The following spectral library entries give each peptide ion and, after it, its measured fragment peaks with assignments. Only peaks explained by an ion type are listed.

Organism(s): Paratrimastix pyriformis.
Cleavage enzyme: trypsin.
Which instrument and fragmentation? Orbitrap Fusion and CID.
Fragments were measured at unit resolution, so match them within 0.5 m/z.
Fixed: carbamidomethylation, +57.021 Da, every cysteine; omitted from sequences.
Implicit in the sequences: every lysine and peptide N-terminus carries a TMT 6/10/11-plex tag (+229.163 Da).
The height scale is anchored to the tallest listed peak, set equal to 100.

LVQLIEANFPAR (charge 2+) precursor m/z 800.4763
315.4 29 a1
343.2 100 y3 or b1
442.3 61 b2
570.3 79 b3
629.6 16 y11++
675.3 97 y6
683.5 92 b4
917.5 46 y8
925.5 59 b6
1030.6 25 y9
1158.6 43 y10
1257.7 61 y11
Assignment confidence: 0.99

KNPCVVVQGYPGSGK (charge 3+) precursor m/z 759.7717
337.8 6 y5++
433.3 3 y2
480.0 6 b4++
520.4 4 y3
529.5 18 b5++
577.3 5 y4
579.1 38 b6++
628.7 47 b7++
674.4 82 y5
675.4 29 y5 iso1
692.5 34 b8++
720.9 33 b9++
789.0 23 y13++
802.8 100 b10++
837.5 7 y6
838.6 3 y6 iso1
879.7 3 b12++
894.5 18 y7
895.5 11 y7 iso1
1005.5 4 y8-NH3
1022.5 8 y8
1023.6 5 y8 iso1
1121.7 6 y9
1122.7 3 y9 iso1
Assignment confidence: 0.99